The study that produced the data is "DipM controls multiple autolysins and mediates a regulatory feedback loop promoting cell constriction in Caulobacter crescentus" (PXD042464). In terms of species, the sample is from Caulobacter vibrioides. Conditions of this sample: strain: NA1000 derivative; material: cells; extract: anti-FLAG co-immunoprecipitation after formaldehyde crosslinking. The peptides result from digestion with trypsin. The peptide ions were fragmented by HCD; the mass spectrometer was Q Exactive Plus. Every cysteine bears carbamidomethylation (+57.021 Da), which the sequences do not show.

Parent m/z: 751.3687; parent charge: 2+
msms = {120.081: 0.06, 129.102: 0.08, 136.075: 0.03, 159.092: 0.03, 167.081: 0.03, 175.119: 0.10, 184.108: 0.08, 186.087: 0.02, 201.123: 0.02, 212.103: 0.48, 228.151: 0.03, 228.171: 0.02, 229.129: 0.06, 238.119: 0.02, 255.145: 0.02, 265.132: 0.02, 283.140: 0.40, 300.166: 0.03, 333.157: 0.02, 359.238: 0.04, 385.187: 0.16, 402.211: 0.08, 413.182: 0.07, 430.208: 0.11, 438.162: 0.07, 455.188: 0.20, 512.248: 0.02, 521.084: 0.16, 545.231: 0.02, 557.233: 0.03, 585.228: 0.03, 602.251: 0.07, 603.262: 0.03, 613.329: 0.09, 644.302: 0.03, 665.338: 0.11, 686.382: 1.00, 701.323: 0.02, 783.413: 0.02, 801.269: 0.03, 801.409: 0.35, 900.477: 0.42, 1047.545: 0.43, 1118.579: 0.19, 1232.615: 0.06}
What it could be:
- GDPNAFVDPTELAR [99%]
Mass error: +1.3 ppm; Share of listed intensity explained: 81%; Bond coverage: 9 of 13; Source protein: Beta-lactamase, type II (CCNA_02223, A0A0H3C8I8); Position in protein: 253-266; Taxon: Caulobacter vibrioides; Measured neutral mass: 1500.723 Da; Residues whose order the peaks leave open: G1-D2, P9-E11, L12-A13
Peak identities:
imm. F	120.081
y1+	175.119
internal PN-CO	184.108
internal NA	186.087
internal PN	212.103
y2-NH3+	229.129
internal PNA	283.140
internal NAF	333.157
y3+	359.238
internal PNAF	430.208
b5-NH3+	438.162
b5+	455.188
b6-NH3+	585.228
b6+	602.251
internal PNAFVD	644.302
y12++	665.338
y6+	686.382
b7+	701.323
y7+	801.409
y8+	900.477
y9+	1047.545
y10+	1118.579
y11+	1232.615